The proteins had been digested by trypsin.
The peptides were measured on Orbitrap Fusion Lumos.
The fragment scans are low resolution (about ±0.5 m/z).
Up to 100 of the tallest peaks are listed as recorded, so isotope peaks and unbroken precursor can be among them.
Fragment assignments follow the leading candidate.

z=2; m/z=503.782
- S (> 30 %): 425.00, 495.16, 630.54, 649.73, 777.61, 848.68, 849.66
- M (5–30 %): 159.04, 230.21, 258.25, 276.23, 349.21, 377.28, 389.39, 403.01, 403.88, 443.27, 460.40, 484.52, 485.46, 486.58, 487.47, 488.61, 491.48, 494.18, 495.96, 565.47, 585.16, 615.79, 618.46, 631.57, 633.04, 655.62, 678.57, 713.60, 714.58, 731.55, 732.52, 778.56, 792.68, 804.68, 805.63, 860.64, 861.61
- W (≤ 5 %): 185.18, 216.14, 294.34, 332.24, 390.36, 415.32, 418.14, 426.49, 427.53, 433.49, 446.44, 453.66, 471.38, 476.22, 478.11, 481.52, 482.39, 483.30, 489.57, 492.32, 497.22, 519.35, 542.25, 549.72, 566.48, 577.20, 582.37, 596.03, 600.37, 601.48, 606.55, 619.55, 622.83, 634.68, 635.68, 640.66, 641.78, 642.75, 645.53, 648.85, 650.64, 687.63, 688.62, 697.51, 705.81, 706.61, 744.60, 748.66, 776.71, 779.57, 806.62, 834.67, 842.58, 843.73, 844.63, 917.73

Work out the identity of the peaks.
230.21 b3+, 258.25 y2-H2O+, 276.23 y2+, 377.28 b4+, 389.39 y3+, 390.36 y3+ 13C, 425.00 y7++, 485.46 y4-NH3+, 495.16 precursor-H2O++, 618.46 b6+, 619.55 b6+ 13C, 630.54 y5+, 631.57 y5+ 13C, 713.60 b7-H2O+, 731.55 b7+, 732.52 b7+ 13C, 777.61 y6+, 778.56 y6+ 13C, 842.58 b8-H2O+, 848.68 y7+, 849.66 y7+ 13C, 860.64 b8+, 861.61 b8+ 13C

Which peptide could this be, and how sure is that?
SAAFQLIEK
P(correct): 99%

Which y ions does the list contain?
y2, y3, y5, y6 and y7.